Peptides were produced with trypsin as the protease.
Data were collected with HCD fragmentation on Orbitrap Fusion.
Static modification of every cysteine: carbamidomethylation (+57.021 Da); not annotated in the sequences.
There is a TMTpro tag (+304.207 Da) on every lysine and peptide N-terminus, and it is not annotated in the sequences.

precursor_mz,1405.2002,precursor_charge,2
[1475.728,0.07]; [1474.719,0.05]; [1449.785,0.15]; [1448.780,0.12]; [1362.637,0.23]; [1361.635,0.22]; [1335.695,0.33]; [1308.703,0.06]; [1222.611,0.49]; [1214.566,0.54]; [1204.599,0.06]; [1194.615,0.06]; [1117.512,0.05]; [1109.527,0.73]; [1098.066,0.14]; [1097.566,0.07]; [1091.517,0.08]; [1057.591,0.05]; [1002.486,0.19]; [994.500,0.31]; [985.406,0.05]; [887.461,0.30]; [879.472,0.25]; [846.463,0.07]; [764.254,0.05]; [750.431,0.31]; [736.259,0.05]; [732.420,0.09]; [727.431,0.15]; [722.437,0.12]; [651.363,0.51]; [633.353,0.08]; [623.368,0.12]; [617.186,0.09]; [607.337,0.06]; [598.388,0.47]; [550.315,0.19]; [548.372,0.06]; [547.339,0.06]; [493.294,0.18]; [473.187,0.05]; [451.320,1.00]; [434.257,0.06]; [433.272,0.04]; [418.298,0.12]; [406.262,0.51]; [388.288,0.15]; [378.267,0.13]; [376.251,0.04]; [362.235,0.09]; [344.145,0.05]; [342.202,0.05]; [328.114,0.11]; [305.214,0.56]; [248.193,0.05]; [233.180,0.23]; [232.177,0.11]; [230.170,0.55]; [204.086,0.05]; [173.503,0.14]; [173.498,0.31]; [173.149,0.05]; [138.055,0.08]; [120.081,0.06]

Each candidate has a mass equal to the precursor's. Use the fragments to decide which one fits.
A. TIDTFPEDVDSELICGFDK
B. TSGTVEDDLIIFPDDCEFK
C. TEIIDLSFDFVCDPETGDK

Choice B (TSGTVEDDLIIFPDDCEFK).

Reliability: confident, 99%
Peaks accounted for:
m/z 451.320: y1
m/z 598.388: y2
m/z 727.431: y3
m/z 887.461: y4
m/z 1002.486: y5
m/z 1117.512: y6
m/z 1214.566: y7
m/z 1361.635: y8
m/z 1474.719: y9
m/z 406.262: b1
m/z 493.294: b2
m/z 550.315: b3
m/z 651.363: b4
m/z 750.431: b5
m/z 879.472: b6
m/z 994.500: b7
m/z 1109.527: b8
m/z 1222.611: b9
m/z 1335.695: b10
m/z 1448.780: b11
m/z 633.353: b4-H2O
m/z 732.420: b5-H2O
m/z 1091.517: b8-H2O
m/z 1204.599: b9-H2O
m/z 378.267: a1
m/z 623.368: a4
m/z 722.437: a5
m/z 1194.615: a9
m/z 328.114: int PDD
m/z 342.202: int DLI
m/z 344.145: int VED
m/z 473.187: int EDDL
m/z 617.186: int PDDCE
m/z 764.254: int PDDCEF
m/z 120.081: imm. F
m/z 305.214: whole tag
m/z 1362.637: y8 iso1
m/z 1449.785: b11 iso1
m/z 1475.728: y9 iso1